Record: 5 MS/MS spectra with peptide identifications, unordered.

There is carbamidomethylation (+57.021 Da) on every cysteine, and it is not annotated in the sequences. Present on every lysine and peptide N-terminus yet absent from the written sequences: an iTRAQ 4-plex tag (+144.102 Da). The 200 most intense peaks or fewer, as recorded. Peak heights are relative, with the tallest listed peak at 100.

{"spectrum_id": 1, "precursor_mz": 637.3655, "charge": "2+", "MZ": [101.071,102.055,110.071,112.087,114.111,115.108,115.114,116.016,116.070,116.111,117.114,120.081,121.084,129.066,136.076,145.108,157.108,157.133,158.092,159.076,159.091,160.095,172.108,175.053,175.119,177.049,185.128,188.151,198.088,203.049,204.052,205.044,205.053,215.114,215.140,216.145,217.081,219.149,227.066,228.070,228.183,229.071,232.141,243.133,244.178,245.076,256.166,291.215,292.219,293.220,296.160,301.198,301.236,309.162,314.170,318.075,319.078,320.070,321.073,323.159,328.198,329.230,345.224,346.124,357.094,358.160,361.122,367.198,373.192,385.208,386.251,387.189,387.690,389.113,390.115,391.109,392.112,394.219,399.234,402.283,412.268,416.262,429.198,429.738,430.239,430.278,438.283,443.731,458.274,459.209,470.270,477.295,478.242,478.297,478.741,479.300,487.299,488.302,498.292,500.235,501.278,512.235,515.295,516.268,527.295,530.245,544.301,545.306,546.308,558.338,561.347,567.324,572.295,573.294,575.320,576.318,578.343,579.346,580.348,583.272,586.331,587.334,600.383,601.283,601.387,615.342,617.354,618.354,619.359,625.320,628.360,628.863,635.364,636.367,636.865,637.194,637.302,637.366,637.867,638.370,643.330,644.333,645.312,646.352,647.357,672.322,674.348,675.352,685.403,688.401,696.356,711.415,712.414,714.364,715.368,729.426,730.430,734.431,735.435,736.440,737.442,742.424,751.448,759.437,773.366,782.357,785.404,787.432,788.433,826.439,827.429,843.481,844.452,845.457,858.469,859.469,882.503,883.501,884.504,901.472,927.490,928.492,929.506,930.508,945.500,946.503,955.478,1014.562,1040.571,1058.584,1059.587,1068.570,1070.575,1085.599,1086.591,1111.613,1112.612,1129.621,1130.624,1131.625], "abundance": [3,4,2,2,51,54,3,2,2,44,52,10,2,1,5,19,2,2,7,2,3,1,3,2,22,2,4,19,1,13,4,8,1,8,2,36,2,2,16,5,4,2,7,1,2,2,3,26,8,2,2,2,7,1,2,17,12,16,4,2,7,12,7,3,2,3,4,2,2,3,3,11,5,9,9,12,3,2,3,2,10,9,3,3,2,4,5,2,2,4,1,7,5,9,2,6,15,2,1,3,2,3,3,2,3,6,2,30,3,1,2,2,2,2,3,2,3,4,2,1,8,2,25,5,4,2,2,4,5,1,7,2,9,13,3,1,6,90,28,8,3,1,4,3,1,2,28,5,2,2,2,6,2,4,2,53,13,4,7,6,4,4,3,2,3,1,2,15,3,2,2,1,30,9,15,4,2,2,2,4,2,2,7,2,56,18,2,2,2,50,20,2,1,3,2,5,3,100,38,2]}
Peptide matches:
#1 ALTDELAALGR, 0.99
Mods: only the fixed ones; Calculated mass: 1272.7160 Da; Source protein: Estradiol 17-beta-dehydrogenase 11 (Hsd17b11, Q9EQ06); Protein positions: 198-208; Order taken from the database: none
Fragment ions: 175.119 (y1), 232.141 (y2), 345.224 (y3), 416.262 (y4), 487.299 (y5), 600.383 (y6), 729.426 (y7), 844.452 (y8), 945.500 (y9), 1058.584 (y10), 216.145 (b1), 329.230 (b2), 430.278 (b3), 545.306 (b4), 674.348 (b5), 787.432 (b6), 858.469 (b7), 929.506 (b8), 157.108 (y1-H2O), 158.092 (y1-NH3), 215.114 (y2-NH3), 328.198 (y3-NH3), 399.234 (y4-NH3), 470.270 (y5-NH3), 711.415 (y7-H2O), 826.439 (y8-H2O), 827.429 (y8-NH3), 927.490 (y9-H2O), 1040.571 (y10-H2O), 412.268 (b3-H2O), 527.295 (b4-H2O), 188.151 (a1), 301.236 (a2), 402.283 (a3), 646.352 (a5), 759.437 (a6), 628.360 (parent-H2O++), 637.366 (parent++), 157.133 (int(LA-CO)), 185.128 (int(LA)), 215.140 (int(LT)), 217.081 (int(TD)), 227.066 (int(DE-H2O)), 243.133 (int(EL)), 245.076 (int(DE)), 256.166 (int(LAA)), 296.160 (int(ELA-H2O)), 314.170 (int(ELA)), 346.124 (int(TDE)), 358.160 (int(DEL)), 385.208 (int(ELAA)), 429.198 (int(DELA)), 459.209 (int(LTDE)), 102.055 (immonium E), 112.087 (immonium R-NH3), 145.108 (tag ion), 114.111 (reporter), 115.108 (reporter), 115.114 (reporter), 116.111 (reporter), 117.114 (reporter), 228.070 (int(DE-H2O) isotope), 229.071 (int(DE-H2O) 2nd isotope), 488.302 (y5 isotope), 546.308 (b4 isotope), 601.387 (y6 isotope), 628.863 (parent-H2O++ isotope), 637.867 (parent++ isotope), 638.370 (parent++ 2nd isotope), 647.357 (a5 isotope), 675.352 (b5 isotope), 712.414 (y7-H2O isotope), 730.430 (y7 isotope), 788.433 (b6 isotope), 845.457 (y8 isotope), 859.469 (b7 isotope), 928.492 (y9-H2O isotope), 930.508 (b8 isotope), 946.503 (y9 isotope), 1059.587 (y10 isotope)

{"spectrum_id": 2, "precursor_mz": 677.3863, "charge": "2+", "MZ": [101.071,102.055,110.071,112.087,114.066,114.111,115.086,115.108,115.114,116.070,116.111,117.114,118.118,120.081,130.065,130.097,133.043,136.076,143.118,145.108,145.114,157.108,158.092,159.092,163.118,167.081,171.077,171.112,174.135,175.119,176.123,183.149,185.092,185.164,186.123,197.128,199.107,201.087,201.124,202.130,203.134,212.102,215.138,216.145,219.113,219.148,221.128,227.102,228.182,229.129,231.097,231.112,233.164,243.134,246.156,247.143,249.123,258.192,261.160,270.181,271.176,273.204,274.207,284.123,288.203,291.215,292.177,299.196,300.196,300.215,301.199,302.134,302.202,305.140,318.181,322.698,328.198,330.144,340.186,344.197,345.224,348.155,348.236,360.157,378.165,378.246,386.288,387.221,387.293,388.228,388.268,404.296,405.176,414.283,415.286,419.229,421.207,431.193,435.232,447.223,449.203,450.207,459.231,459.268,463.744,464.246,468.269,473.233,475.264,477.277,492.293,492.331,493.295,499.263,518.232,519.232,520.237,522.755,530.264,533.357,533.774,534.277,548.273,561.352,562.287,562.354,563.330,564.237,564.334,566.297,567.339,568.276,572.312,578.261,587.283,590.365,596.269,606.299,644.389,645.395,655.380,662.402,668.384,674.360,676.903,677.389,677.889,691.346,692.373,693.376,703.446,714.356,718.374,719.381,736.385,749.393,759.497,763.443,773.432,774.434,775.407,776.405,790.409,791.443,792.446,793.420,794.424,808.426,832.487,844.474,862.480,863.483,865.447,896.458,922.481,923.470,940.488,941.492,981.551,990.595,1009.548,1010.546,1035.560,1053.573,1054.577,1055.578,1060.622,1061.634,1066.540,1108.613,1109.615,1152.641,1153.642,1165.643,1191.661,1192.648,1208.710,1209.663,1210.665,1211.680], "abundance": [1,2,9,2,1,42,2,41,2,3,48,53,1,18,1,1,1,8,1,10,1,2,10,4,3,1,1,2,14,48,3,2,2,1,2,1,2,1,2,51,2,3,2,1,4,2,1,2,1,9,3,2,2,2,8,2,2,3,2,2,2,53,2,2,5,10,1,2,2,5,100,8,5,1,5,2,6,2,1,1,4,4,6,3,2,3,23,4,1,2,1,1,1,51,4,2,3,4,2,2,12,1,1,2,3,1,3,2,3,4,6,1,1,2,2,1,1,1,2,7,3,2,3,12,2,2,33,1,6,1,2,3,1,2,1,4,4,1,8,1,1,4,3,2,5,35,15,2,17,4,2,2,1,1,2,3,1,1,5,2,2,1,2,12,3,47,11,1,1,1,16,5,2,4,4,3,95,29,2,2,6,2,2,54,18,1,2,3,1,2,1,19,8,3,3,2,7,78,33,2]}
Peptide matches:
#1 GVIFTEAFVAR, 0.99
Mods: only the fixed ones; Calculated mass: 1352.7574 Da; Source protein: E3 UFM1-protein ligase 1 (Ufl1, Q8CCJ3); Protein positions: 175-185; Order taken from the database: none
Fragment ions: 175.119 (y1), 246.156 (y2), 345.224 (y3), 492.293 (y4), 563.330 (y5), 692.373 (y6), 793.420 (y7), 940.488 (y8), 1053.573 (y9), 1152.641 (y10), 202.130 (b1), 301.199 (b2), 414.283 (b3), 561.352 (b4), 662.402 (b5), 791.443 (b6), 862.480 (b7), 1009.548 (b8), 1108.613 (b9), 157.108 (y1-H2O), 158.092 (y1-NH3), 229.129 (y2-NH3), 328.198 (y3-NH3), 475.264 (y4-NH3), 674.360 (y6-H2O), 775.407 (y7-H2O), 922.481 (y8-H2O), 923.470 (y8-NH3), 1035.560 (y9-H2O), 644.389 (b5-H2O), 773.432 (b6-H2O), 844.474 (b7-H2O), 174.135 (a1), 273.204 (a2), 386.288 (a3), 533.357 (a4), 763.443 (a6), 981.551 (a8), 668.384 (parent-H2O++), 677.389 (parent++), 143.118 (int(VA-CO)), 171.112 (int(VA)), 201.087 (int(EA)), 219.113 (int(AF)), 219.148 (int(FV-CO)), 221.128 (int(FT-CO)), 231.097 (int(TE)), 231.112 (int(FT-H2O)), 233.164 (int(IF-CO)), 247.143 (int(FV)), 249.123 (int(FT)), 261.160 (int(IF)), 284.123 (int(TEA-H2O)), 302.134 (int(TEA)), 318.181 (int(AFV)), 330.144 (int(EAF-H2O)), 348.155 (int(EAF)), 360.157 (int(FTE-H2O)), 378.165 (int(FTE)), 447.223 (int(EAFV)), 449.203 (int(FTEA)), 102.055 (immonium E), 112.087 (immonium R-NH3), 120.081 (immonium F), 145.108 (tag ion), 114.111 (reporter), 115.108 (reporter), 115.114 (reporter), 116.111 (reporter), 117.114 (reporter), 118.118 (reporter isotope), 176.123 (y1 isotope), 203.134 (b1 isotope), 274.207 (a2 isotope), 302.202 (b2 isotope), 387.293 (a3 isotope), 415.286 (b3 isotope), 450.207 (int(FTEA) isotope), 493.295 (y4 isotope), 562.354 (b4 isotope), 564.334 (y5 isotope), 645.395 (b5-H2O isotope), 677.889 (parent++ isotope), 693.376 (y6 isotope), 774.434 (b6-H2O isotope), 776.405 (y7-H2O isotope), 792.446 (b6 isotope), 794.424 (y7 isotope), 863.483 (b7 isotope), 941.492 (y8 isotope), 1010.546 (b8 isotope), 1054.577 (y9 isotope), 1055.578 (y9 2nd isotope), 1109.615 (b9 isotope), 1153.642 (y10 isotope)

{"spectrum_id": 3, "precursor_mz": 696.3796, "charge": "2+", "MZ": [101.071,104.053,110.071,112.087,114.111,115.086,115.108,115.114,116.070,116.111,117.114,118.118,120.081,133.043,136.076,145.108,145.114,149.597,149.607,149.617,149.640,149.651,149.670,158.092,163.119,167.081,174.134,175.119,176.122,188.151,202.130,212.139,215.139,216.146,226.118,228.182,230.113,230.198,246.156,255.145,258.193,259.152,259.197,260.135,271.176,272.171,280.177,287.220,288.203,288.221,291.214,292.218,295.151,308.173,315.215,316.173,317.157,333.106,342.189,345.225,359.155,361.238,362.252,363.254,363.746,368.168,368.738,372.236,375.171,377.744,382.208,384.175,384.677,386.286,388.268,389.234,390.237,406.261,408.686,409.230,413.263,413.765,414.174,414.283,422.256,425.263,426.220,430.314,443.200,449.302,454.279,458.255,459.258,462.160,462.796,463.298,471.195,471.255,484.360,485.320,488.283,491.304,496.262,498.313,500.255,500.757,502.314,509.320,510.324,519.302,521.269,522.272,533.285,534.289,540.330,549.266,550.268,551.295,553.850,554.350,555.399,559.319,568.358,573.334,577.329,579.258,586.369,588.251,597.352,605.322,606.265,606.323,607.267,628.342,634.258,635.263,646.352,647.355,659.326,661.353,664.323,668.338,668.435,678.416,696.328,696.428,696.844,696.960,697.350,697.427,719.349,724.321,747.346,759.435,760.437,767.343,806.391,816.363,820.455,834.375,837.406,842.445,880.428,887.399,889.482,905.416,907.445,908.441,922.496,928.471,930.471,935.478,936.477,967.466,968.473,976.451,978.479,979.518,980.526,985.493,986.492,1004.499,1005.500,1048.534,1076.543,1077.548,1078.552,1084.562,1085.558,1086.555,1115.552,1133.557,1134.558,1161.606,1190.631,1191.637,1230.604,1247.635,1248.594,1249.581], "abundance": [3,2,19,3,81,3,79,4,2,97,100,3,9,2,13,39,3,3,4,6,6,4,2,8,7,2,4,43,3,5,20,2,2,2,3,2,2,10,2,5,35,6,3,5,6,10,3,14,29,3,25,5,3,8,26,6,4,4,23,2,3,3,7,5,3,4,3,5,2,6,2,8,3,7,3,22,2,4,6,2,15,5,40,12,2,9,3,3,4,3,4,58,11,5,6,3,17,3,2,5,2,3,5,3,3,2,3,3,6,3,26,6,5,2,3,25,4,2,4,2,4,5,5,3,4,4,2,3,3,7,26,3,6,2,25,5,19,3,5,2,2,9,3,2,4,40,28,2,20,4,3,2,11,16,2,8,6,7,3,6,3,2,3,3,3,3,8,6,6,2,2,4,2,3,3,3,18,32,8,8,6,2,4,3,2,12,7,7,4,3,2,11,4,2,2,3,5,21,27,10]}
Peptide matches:
#1 GIVATFYSHPR, 0.99
Mods: only the fixed ones; Calculated mass: 1390.7479 Da; Source protein: Phosphatidylinositol-glycan-specific phospholipase D (Gpld1, O70362); Protein positions: 540-550; Order taken from the database: none
Fragment ions: 175.119 (y1), 272.171 (y2), 409.230 (y3), 496.262 (y4), 659.326 (y5), 806.391 (y6), 907.445 (y7), 978.479 (y8), 1077.548 (y9), 1190.631 (y10), 202.130 (b1), 315.215 (b2), 414.283 (b3), 485.320 (b4), 586.369 (b5), 158.092 (y1-NH3), 255.145 (y2-NH3), 568.358 (b5-H2O), 174.134 (a1), 287.220 (a2), 386.286 (a3), 110.071 (immonium H), 112.087 (immonium R-NH3), 120.081 (immonium F), 136.076 (immonium Y), 145.108 (tag ion), 114.111 (reporter), 115.108 (reporter), 115.114 (reporter), 116.111 (reporter), 117.114 (reporter), 118.118 (reporter isotope), 176.122 (y1 isotope), 288.221 (a2 isotope), 908.441 (y7 isotope), 1078.552 (y9 isotope), 1191.637 (y10 isotope)

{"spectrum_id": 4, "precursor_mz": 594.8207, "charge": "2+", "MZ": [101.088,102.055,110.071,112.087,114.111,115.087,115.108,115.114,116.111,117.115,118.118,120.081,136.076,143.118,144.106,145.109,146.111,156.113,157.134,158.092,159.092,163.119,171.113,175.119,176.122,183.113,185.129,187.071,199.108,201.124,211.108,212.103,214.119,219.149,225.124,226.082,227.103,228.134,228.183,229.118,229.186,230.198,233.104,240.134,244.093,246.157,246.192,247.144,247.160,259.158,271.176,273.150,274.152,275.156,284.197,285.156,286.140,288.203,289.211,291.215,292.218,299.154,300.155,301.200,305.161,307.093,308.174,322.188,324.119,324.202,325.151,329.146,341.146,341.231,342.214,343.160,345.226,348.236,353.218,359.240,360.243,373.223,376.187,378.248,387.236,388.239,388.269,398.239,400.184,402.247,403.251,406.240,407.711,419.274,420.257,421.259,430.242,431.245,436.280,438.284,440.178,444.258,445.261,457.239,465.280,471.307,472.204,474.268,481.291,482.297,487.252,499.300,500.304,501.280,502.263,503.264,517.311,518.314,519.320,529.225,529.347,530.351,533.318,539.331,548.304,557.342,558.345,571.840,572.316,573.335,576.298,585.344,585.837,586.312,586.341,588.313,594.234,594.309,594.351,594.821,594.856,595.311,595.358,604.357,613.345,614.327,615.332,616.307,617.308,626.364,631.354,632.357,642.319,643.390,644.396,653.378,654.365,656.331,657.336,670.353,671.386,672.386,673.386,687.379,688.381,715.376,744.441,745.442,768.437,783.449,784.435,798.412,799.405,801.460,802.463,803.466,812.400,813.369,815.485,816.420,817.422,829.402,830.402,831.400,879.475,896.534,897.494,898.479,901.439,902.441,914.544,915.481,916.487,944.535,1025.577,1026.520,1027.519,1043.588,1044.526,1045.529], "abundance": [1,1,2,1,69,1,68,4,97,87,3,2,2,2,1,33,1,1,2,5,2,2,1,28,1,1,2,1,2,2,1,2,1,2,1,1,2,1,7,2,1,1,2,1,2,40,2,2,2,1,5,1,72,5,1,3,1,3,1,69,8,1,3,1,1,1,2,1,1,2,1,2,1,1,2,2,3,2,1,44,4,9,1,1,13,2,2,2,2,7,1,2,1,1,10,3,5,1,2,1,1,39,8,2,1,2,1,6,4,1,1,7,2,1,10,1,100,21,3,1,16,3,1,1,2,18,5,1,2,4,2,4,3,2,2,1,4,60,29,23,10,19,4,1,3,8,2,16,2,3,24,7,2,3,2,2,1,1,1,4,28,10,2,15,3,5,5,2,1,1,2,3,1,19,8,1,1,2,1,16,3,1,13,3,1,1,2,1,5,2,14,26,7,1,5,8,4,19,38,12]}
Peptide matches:
#1 EVENVDALR, 0.99
Mods: only the fixed ones; Calculated mass: 1187.6268 Da; Source protein: Dynein axonemal heavy chain 7 (Dnah7c, A0A087WR13); Protein positions: 2285-2293; Order taken from the database: none
Fragment ions: 175.119 (y1), 288.203 (y2), 359.240 (y3), 474.268 (y4), 573.335 (y5), 687.379 (y6), 816.420 (y7), 915.481 (y8), 274.152 (b1), 373.223 (b2), 502.263 (b3), 616.307 (b4), 715.376 (b5), 830.402 (b6), 901.439 (b7), 158.092 (y1-NH3), 271.176 (y2-NH3), 341.231 (y3-H2O), 342.214 (y3-NH3), 457.239 (y4-NH3), 670.353 (y6-NH3), 798.412 (y7-H2O), 813.369 (b6-NH3), 246.157 (a1), 345.226 (a2), 588.313 (a4), 586.312 (parent-NH3++), 594.821 (parent++), 286.140 (int(VDA)), 300.155 (int(DAL)), 325.151 (int(VEN-H2O)), 329.146 (int(NVD)), 343.160 (int(VEN)), 400.184 (int(NVDA)), 102.055 (immonium E), 112.087 (immonium R-NH3), 145.109 (tag ion), 114.111 (reporter), 115.108 (reporter), 115.114 (reporter), 116.111 (reporter), 117.115 (reporter), 118.118 (reporter isotope), 146.111 (tag ion isotope), 176.122 (y1 isotope), 247.160 (a1 isotope), 275.156 (b1 isotope), 360.243 (y3 isotope), 503.264 (b3 isotope), 617.308 (b4 isotope), 688.381 (y6 isotope), 817.422 (y7 isotope), 831.400 (b6 isotope), 902.441 (b7 isotope), 916.487 (y8 isotope)

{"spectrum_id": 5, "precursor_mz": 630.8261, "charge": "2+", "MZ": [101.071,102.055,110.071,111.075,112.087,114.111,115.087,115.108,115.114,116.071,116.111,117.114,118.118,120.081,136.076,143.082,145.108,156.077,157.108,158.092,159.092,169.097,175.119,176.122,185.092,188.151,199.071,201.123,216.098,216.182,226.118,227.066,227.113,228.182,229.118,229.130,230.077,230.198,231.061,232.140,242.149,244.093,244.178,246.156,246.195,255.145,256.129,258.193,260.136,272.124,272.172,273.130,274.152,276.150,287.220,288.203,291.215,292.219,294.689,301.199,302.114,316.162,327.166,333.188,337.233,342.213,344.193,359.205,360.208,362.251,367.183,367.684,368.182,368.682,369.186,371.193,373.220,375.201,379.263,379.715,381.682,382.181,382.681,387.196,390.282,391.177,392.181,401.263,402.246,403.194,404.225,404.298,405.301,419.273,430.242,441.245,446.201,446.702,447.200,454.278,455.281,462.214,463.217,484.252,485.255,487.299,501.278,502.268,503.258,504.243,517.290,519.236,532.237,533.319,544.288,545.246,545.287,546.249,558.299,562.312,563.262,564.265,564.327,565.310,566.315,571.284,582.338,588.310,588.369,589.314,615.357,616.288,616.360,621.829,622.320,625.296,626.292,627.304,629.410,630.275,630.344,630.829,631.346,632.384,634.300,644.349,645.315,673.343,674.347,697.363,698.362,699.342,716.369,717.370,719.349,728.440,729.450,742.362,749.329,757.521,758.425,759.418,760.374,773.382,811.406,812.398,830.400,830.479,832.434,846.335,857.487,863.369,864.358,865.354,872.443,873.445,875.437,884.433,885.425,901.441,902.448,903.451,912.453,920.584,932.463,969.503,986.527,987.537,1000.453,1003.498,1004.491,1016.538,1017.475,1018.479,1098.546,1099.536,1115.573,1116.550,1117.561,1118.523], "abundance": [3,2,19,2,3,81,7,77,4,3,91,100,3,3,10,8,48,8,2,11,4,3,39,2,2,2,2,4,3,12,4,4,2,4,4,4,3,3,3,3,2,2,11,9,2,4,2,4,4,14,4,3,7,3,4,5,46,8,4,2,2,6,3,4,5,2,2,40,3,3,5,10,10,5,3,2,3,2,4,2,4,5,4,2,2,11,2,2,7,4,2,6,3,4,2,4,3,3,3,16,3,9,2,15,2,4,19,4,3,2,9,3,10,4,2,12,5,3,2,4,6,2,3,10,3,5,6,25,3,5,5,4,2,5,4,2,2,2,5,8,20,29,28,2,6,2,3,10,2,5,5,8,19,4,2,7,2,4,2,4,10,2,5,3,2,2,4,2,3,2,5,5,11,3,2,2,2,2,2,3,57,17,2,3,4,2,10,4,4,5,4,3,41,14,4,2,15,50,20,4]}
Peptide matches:
#1 VDWQSPAGTR, 0.99
Mods: only the fixed ones; Calculated mass: 1259.6380 Da; Source protein: Transmembrane protein 177 (Tmem177, Q8BPE4); Protein positions: 129-138; Order taken from the database: G8-T9
Fragment ions: 175.119 (y1), 333.188 (y3), 404.225 (y4), 501.278 (y5), 588.310 (y6), 716.369 (y7), 902.448 (y8), 1017.475 (y9), 244.178 (b1), 359.205 (b2), 545.287 (b3), 673.343 (b4), 760.374 (b5), 157.108 (y1-H2O), 158.092 (y1-NH3), 316.162 (y3-NH3), 387.196 (y4-NH3), 484.252 (y5-NH3), 571.284 (y6-NH3), 699.342 (y7-NH3), 884.433 (y8-H2O), 885.425 (y8-NH3), 1000.453 (y9-NH3), 742.362 (b5-H2O), 216.182 (a1), 517.290 (a3), 630.829 (parent++), 226.118 (int(PAG)), 256.129 (int(SPA)), 327.166 (int(PAGT)), 101.071 (immonium Q), 112.087 (immonium R-NH3), 159.092 (immonium W), 145.108 (tag ion), 114.111 (reporter), 115.108 (reporter), 115.114 (reporter), 116.111 (reporter), 117.114 (reporter), 118.118 (reporter isotope), 176.122 (y1 isotope), 360.208 (b2 isotope), 485.255 (y5-NH3 isotope), 589.314 (y6 isotope), 674.347 (b4 isotope), 717.370 (y7 isotope), 903.451 (y8 isotope), 1018.479 (y9 isotope)

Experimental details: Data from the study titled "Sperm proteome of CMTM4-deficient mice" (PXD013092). Sampled organism(s): Mus musculus. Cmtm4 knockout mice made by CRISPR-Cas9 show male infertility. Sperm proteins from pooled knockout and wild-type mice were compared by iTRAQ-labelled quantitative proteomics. The sample: material: sperm; itraq mix: Cmtm4 knockout and wild type. The protease here was trypsin. Recorded on Q Exactive.